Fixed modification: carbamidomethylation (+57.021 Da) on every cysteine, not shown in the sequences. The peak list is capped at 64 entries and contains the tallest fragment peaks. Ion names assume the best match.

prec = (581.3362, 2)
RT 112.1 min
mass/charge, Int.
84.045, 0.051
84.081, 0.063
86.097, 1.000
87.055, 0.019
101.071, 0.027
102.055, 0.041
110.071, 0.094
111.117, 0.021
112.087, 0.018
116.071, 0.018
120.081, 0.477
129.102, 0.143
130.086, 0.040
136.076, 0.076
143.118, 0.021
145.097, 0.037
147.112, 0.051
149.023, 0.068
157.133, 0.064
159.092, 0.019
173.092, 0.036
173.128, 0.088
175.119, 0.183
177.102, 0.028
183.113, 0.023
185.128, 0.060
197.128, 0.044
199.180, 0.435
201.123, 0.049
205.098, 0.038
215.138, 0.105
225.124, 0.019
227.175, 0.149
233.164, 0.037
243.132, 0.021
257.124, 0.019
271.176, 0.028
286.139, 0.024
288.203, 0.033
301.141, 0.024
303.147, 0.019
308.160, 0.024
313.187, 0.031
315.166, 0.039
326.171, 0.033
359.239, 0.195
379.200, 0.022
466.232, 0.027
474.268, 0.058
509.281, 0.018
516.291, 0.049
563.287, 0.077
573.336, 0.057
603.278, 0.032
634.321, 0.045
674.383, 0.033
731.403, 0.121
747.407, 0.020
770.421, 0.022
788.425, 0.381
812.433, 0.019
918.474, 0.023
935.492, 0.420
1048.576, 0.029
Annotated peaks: 175.119 y1; 288.203 y2; 359.239 y3; 474.268 y4; 573.336 y5; 674.383 y6; 731.403 y7; 788.425 y8; 935.492 y9; 1048.576 y10; 227.175 b2; 271.176 y2-NH3; 770.421 y8-H2O; 918.474 y9-NH3; 199.180 a2; 157.133 internal AI-CO; 173.128 internal TV-CO; 177.102 internal FG-CO; 183.113 internal TV-H2O; 185.128 internal AI; 201.123 internal TV; 205.098 internal FG; 286.139 internal VDA; 315.166 internal GGTV; 86.097 L/I immonium; 112.087 R-NH3 immonium; 120.081 F immonium
Leading candidate: LLFGGTVDAIR
Match confidence: 0.99
Competing matches: none close
PTMs: none | Calculated mass: 1160.6554 Da | Matched intensity: 73% | Cleavages seen: 10 of 10 | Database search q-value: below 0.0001 | Protein match: Trimeric intracellular cation channel type B (A0A3Q0KD79) | Position in protein: 246-256 | Species: Schistosoma mansoni | Observed mass: 1160.658 Da
Probable co-eluting peptide: EITALAPSTMK, 2+, precursor 581.32. Ions: 147.112 y1; 243.132 b2; 379.200 y3; 466.232 y4; 563.287 y5; 634.321 y6; 747.407 y7

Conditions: Derived from Schistosoma mansoni. Recorded for this sample: material: male head; time: adult, 45 days after mouse infection; sex: male. The digesting enzyme was trypsin.